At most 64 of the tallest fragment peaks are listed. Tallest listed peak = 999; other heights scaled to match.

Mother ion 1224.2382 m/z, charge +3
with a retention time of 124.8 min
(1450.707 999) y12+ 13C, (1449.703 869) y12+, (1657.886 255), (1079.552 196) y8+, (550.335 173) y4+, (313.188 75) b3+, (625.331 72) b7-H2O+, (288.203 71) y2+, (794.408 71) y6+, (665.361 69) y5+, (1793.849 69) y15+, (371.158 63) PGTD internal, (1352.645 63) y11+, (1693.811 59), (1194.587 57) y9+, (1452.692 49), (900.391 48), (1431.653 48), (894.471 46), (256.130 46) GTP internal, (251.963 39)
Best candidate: IQAATGTPAWC(+57.02)AGFESGTATGWPGTDWVEDYVLR 0.90
Elemental formula: C165H236N42O52S | Monoisotopic mass: 3669.6834 Da | Error: +2.5 ppm

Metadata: Sample species: Microbacterium sp. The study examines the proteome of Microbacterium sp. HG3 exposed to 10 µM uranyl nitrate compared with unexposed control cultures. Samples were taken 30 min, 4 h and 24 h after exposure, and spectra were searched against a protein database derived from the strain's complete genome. Conditions of this sample: strain: HG3. Digestion: trypsin. Which instrument? Q Exactive HF.